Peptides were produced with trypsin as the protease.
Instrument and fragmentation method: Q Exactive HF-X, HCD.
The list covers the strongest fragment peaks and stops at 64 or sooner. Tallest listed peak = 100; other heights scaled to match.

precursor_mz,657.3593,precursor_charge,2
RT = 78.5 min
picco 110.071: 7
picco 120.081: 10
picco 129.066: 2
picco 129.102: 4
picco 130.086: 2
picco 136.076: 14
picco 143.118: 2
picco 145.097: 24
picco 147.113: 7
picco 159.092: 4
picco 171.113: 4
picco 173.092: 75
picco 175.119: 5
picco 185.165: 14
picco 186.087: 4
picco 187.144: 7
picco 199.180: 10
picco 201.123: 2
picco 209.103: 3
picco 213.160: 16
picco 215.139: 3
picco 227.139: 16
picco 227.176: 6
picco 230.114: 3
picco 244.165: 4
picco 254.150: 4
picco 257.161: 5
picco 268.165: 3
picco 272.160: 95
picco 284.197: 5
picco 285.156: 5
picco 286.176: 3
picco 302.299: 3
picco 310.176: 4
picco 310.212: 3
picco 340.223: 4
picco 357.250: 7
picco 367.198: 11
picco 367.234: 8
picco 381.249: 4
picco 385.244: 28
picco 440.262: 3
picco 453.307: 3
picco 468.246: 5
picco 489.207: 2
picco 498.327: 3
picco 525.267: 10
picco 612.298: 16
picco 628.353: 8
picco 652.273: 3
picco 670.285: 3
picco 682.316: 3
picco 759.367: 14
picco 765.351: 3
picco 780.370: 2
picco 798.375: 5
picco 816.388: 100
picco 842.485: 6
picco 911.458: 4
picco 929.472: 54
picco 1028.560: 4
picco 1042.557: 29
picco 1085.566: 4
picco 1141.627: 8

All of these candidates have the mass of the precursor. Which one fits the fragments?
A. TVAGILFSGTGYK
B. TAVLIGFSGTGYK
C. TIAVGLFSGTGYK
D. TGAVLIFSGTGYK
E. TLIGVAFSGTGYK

Choice B (TAVLIGFSGTGYK). Matched ions (b and y): 10 for A, 15 for B, 12 for C, 8 for D and 10 for E.

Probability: 0.99
Assigned peaks: 147.113 is y1; 310.176 is y2; 367.198 is y3; 468.246 is y4; 525.267 is y5; 612.298 is y6; 759.367 is y7; 816.388 is y8; 929.472 is y9; 1042.557 is y10; 1141.627 is y11; 173.092 is b2; 272.160 is b3; 385.244 is b4; 498.327 is b5; 129.102 is y1-H2O; 130.086 is y1-NH3; 798.375 is y8-H2O; 911.458 is y9-H2O; 254.150 is b3-H2O; 367.234 is b4-H2O; 145.097 is a2; 244.165 is a3; 357.250 is a4; 143.118 is AV-CO internal; 171.113 is AV internal; 185.165 is VL-CO internal; 199.180 is LI-CO internal; 213.160 is VL internal; 227.176 is LI internal; 284.197 is AVL internal; 120.081 is imm(F); 136.076 is imm(Y)